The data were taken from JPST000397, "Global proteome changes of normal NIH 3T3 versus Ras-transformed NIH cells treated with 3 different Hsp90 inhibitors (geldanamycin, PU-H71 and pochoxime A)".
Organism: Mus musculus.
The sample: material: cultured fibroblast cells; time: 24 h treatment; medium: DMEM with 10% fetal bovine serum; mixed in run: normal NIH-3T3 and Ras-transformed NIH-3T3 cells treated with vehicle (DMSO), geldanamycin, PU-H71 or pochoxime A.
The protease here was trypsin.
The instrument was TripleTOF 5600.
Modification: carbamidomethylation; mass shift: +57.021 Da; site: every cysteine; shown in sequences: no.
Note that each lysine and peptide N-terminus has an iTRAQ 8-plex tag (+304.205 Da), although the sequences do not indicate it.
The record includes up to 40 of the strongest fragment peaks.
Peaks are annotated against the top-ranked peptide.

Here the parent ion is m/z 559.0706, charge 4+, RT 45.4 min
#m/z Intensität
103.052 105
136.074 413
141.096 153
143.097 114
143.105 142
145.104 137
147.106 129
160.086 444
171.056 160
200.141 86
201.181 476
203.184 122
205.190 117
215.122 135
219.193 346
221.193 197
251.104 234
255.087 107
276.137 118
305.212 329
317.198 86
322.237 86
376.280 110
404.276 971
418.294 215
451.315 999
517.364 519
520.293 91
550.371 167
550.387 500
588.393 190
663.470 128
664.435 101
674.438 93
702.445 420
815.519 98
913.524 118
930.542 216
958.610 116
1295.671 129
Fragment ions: y1 +K 451.315 | y2 +V 550.387 | y3 +I 663.470 | b1 +V 404.276 | b2 +I 517.364 | b3 +A 588.393 | b4 +N 702.445 | b5 +L 815.519 | b6 +D 930.542 | b9 +YSD 1295.671 | b6-NH3 913.524 | a1 376.280 | imm Y 136.074 | whole tag 305.212
Top candidate: VIANLDYSDFQIVK 99%
PTMs: only the fixed ones; Molecular formula: C89[13C]14H165N23[15N]2O29; Error: -3.7 ppm; Taxon: Mus musculus; Measured neutral mass: 2232.253 Da